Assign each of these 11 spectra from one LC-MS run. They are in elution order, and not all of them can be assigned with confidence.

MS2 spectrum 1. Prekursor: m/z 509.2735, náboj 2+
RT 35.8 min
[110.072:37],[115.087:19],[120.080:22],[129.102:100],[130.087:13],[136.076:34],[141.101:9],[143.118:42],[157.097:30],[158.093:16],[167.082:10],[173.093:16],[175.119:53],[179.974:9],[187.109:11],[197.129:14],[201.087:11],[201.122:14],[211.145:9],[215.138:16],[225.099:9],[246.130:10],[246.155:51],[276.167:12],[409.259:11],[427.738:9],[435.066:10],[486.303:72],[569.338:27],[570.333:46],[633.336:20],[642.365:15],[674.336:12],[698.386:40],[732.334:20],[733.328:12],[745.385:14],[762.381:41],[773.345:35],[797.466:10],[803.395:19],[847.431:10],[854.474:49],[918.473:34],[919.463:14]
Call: VGVEM[+15.9949]PITR
Match probability: 99%
Mods: oxidation on M5
Elemental formula: C43H76N12O14S
Bonds covered: 7 of 8
Measured neutral mass: 1016.532 Da
Peak labels:
129.10,a2
157.10,b2
158.09,y1-NH3
175.12,y1
276.17,y2
486.30,y4
569.34,y5-CH4SO
633.34,y5
698.39,y6-CH4SO
762.38,y6
854.47,y8-CH4SO
918.47,y8

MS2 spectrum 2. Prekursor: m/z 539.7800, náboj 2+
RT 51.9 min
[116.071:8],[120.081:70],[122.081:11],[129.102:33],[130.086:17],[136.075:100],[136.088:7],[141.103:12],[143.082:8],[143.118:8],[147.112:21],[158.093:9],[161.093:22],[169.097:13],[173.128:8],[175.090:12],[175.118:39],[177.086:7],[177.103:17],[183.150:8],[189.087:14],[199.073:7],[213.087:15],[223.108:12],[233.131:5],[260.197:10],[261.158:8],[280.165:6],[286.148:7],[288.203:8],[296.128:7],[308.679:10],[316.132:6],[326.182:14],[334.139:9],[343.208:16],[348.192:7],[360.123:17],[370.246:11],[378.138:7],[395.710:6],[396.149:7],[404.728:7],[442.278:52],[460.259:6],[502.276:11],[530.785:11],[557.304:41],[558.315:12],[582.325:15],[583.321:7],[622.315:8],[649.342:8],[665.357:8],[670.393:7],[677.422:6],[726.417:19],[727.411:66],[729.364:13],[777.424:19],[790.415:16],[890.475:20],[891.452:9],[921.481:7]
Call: TSYGIDVPAR
Match probability: 99%
Mods: none
Elemental formula: C47H75N13O16
Bonds covered: 7 of 9
Measured neutral mass: 1077.545 Da
Peak labels:
136.08,immonium Y
141.10,int(PA-CO)
158.09,y1-NH3
161.09,a2
169.10,int(PA)
175.12,y1
189.09,b2
326.18,y3-NH3
334.14,b3-H2O
343.21,y3
442.28,y4
557.30,y5
670.39,y6
727.41,y7
890.48,y8
Another precursor seems to contribute: KAGLPDM[+15.9949]VPAM[+15.9949]TINK (3+, m/z 539.95): y1 147.11, y2 261.16, b4 370.25, b6 582.33, b7 729.36, y7 790.42

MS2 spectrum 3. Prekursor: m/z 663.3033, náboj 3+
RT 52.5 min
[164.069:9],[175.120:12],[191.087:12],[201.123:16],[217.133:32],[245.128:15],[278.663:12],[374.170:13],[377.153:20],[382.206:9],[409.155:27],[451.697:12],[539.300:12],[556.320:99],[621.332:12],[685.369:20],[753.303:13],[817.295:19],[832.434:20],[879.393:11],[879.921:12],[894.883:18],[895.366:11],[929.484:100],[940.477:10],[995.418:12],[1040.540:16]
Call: M[+15.9949]AEQHGM[+15.9949]IEPFEPGQVR
Match probability: 90%
Mods: oxidation on M1 and oxidation on M7
Elemental formula: C84H130N24O28S2
Bonds covered: 6 of 16
Measured neutral mass: 1986.888 Da
Peak labels:
175.12,y1
191.09,a2
217.13,int(PF-CO)
245.13,int(PF)
278.66,y5++
374.17,int(EPF)
382.21,int(PGQV)
409.16,b7++
539.30,y5-NH3
556.32,y5
685.37,y6
753.30,b7-CH4SO
817.30,b7
832.43,y7
929.48,y8

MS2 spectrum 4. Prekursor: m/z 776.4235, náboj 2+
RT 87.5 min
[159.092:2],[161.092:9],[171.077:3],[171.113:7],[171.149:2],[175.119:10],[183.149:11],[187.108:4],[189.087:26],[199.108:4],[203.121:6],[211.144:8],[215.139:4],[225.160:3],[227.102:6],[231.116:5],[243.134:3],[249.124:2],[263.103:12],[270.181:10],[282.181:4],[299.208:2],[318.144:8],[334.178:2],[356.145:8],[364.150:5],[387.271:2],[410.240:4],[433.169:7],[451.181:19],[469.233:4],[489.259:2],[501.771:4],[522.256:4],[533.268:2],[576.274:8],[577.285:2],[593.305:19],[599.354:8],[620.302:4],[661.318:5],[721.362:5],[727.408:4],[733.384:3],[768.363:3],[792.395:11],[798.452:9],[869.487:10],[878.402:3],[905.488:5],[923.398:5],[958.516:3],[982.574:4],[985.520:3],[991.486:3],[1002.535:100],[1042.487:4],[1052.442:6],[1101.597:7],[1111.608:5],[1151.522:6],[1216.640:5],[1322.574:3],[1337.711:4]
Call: ITPEELAAQPDLVR
Match probability: 90%
Mods: none
Elemental formula: C68H114N18O23
Bonds covered: 9 of 13
Measured neutral mass: 1550.832 Da
Peak labels:
175.12,y1
215.14,b2
387.27,y3
599.35,y5
727.41,y6
798.45,y7
869.49,y8
982.57,y9
1111.61,y10
1337.71,y12
Another precursor seems to contribute: STFDVPLAQPGTYR (2+, m/z 776.39): b2 189.09, b4 451.18, y5 593.31, y6 721.36, y8 905.49, y9 1002.54, y11 1216.64

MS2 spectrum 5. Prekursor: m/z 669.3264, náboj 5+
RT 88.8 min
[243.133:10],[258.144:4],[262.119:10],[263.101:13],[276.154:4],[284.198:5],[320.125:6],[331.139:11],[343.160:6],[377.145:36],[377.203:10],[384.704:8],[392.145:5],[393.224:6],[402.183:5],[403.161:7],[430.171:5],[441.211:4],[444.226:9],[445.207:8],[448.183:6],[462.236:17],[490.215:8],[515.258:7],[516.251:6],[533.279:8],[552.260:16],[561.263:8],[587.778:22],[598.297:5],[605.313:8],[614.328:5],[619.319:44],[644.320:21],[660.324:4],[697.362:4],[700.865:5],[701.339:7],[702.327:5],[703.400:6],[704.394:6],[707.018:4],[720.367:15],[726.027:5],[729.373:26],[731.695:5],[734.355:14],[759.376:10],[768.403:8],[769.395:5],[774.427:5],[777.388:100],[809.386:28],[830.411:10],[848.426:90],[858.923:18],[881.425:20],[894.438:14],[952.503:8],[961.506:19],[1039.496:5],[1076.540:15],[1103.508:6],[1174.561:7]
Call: LEAFHVVGVKPGFNNHEENGQSAFEDITEK
Match probability: 90%
Mods: none
Elemental formula: C148H220N40O49
Bonds covered: 12 of 29
Measured neutral mass: 3341.596 Da
Peak labels:
243.13,b2
258.14,y2-H2O
276.15,y2
377.20,y3
393.22,b11+++
441.21,y7++
598.30,b5
605.31,y5
697.36,b6
707.02,b19+++
726.03,b20+++
734.36,y6
881.43,y7
1039.50,y9
Another precursor seems to contribute: GGFDLAGTPEFAR (2+, m/z 669.33): b3 262.12, b4 377.15, b6 561.26, y5 619.32, y6 720.37, y7 777.39, y8 848.43, y9 961.51, y10 1076.54

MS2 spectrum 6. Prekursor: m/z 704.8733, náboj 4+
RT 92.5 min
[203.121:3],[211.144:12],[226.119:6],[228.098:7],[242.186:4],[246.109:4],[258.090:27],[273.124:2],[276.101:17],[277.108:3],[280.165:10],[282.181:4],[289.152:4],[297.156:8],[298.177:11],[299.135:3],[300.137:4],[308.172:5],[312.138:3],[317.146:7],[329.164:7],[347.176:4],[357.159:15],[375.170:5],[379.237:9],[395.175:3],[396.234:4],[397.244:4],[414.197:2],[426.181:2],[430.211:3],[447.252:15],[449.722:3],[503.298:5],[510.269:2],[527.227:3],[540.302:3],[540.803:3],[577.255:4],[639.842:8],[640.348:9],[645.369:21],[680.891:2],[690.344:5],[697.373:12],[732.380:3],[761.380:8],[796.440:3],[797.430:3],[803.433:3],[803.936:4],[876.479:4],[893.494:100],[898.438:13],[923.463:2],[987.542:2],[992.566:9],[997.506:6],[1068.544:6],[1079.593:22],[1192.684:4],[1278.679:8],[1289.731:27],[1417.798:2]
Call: LKPAQVNTPAGFEANPLAVHAISEADR
Match probability: 90%
Mods: none
Elemental formula: C124H198N36O39
Bonds covered: 9 of 26
Measured neutral mass: 2815.464 Da
Peak labels:
242.19,b2
449.72,y8++
577.26,y5
639.84,y12++
690.34,y6
732.38,y14++
761.38,y7
898.44,y8
997.51,y9
1068.54,y10
1278.68,y12
Another precursor seems to contribute: GMSVMSTGAPISVPVGHGTLGR (3+, m/z 704.36): b3 276.10, b4 375.17, y6 640.35, y7 697.37, y8 796.44, y9 893.49, y10 992.57, y11 1079.59, y12 1192.68, y13 1289.73, y15 1417.80

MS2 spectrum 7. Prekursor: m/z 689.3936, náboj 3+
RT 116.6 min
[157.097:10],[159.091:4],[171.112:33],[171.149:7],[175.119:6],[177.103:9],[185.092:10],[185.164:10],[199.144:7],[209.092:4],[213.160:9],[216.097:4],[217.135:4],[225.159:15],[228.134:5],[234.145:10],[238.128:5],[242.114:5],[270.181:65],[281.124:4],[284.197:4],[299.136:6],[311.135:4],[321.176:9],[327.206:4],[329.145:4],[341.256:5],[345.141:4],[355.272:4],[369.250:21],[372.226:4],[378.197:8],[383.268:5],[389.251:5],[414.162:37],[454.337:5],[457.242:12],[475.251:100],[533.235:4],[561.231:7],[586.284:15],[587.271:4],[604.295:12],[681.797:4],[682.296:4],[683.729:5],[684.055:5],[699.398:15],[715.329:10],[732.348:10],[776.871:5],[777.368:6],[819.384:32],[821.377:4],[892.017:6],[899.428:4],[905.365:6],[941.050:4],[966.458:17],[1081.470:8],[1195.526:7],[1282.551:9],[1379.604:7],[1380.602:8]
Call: QGVIVRPVANYGLPQWLR
Match probability: 60%
Measured neutral mass: 2065.159 Da
Peak labels:
159.09,immonium W
175.12,y1
327.21,b6++
683.73,precursor-NH3+++
699.40,y5
941.05,y16++
Another precursor seems to contribute: GLVVLGFPSNDFSQEPGSSK (3+, m/z 689.01): b2 171.11, y2 234.15, b3 270.18, y3 321.18, b4 369.25, y4 378.20, y5 475.25, y6 604.30, y7 732.35, y8 819.38, y9 966.46, y11 1195.53, y12 1282.55, y13 1379.60

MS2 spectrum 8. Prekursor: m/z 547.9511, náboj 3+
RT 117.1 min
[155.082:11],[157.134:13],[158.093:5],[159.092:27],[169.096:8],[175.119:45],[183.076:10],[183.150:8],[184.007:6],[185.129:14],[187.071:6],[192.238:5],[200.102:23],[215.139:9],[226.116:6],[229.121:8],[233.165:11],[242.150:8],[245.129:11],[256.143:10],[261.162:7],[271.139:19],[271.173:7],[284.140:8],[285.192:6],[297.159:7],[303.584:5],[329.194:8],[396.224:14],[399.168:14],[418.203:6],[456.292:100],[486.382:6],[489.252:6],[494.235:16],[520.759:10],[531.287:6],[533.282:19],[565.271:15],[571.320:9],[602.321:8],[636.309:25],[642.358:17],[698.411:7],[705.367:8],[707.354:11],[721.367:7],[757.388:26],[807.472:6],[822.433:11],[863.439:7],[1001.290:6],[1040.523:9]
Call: AQAIFAPWDADPALR
Match probability: 99%
Mods: none
Elemental formula: C76H112N20O21
Bonds covered: 9 of 14
Measured neutral mass: 1640.831 Da
Peak labels:
157.13,int(AI-CO)
158.09,y1-NH3
159.09,immonium W
169.10,int(AP)
175.12,y1
183.08,b2-NH3
185.13,int(AI)
187.07,int(DA)
200.10,b2
256.14,int(PW-CO)
271.14,b3
271.17,y2-NH3
284.14,int(PW)
399.17,int(PWD)
456.29,y4
520.76,y9++
531.29,b5
571.32,y5
602.32,b6
642.36,y6
757.39,y7
1040.52,y9

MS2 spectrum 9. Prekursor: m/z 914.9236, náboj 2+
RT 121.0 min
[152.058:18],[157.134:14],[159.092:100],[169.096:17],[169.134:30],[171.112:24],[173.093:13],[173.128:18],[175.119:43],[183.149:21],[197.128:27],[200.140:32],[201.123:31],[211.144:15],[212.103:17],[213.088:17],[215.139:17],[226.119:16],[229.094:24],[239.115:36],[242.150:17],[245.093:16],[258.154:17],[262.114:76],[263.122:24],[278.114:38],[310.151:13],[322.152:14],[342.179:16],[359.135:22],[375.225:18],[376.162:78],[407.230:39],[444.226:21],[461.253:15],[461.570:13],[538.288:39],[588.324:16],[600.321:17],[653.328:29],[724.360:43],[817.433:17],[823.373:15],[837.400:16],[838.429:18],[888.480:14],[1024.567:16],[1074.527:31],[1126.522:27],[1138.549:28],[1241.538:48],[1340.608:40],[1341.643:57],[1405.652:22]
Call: FNNLVDC[+57.0215]EIADYLDK
Match probability: 99%
Mods: carbamidomethylation on C7
Elemental formula: C80H121N19O28S
Bonds covered: 7 of 14
Measured neutral mass: 1827.833 Da
Peak labels:
245.09,b2-NH3
342.18,int(NNL)
359.14,b3-NH3
375.23,y3
376.16,b3
538.29,y4
724.36,y6
1126.52,y9
1241.54,y10
1340.61,y11

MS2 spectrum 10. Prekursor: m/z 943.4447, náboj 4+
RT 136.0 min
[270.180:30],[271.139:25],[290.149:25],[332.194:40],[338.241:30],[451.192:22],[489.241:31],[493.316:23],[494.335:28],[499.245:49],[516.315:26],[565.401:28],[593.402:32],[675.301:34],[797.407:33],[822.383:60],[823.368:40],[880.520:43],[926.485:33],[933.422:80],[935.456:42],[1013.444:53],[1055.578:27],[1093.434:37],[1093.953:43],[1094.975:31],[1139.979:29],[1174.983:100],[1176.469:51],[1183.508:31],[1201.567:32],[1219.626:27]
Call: VGIPILGIVENM[+15.9949]AVYC[+57.0215]C[+57.0215]PNC[+57.0215]GHVEHIFGEGGAER
Match probability: 90%
Mods: oxidation on M12, carbamidomethylation on C16, carbamidomethylation on C17 and carbamidomethylation on C20
Elemental formula: C162H252N46O50S4
Bonds covered: 11 of 33
Measured neutral mass: 3769.750 Da
Peak labels:
270.18,b3
489.24,y5
494.34,int(PILGI)
593.40,b6
675.30,y7
822.38,y8
933.42,y17++
935.46,y9
1013.44,y18++
1093.43,y19++
1174.98,y20++
1201.57,y11

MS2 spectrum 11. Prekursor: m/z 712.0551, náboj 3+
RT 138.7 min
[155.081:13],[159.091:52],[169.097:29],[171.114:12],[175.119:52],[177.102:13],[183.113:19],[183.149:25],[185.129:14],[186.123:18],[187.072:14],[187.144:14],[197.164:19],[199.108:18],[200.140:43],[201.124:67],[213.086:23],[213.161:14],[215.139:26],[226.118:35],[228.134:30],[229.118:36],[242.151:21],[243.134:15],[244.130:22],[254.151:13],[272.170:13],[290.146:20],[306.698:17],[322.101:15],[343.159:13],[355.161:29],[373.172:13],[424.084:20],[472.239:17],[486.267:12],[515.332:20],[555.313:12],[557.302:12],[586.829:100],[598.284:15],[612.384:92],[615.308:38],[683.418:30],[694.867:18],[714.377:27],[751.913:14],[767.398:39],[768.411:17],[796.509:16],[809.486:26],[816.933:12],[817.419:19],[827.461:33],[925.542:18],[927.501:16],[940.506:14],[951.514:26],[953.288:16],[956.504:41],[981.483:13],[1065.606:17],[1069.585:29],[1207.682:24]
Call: DLSGVIDNIGPQELAPGVLAR
Match probability: 99%
Mods: none
Elemental formula: C93H156N26O31
Bonds covered: 10 of 20
Measured neutral mass: 2133.143 Da
Peak labels:
175.12,y1
201.12,a2
226.12,int(APG)
229.12,b2
244.13,int(SGV)
254.15,int(PGV)
306.70,y6++
343.16,int(IDN)
355.16,b4-H2O
373.17,b4
472.24,b5
515.33,y5
612.38,y6
683.42,y7
796.51,y8
925.54,y9
1207.68,y12

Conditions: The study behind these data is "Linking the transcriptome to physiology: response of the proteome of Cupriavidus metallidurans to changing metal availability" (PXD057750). Source species: Cupriavidus metallidurans CH34. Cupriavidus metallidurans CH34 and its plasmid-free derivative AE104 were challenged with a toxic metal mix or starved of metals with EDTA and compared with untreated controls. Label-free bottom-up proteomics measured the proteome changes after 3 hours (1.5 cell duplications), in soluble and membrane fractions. Experimental condition: medium: Tris-buffered mineral salt medium with sodium gluconate. Digestion was done with trypsin. Tandem mass spectra were obtained on Orbitrap Exploris 480 by means of HCD fragmentation.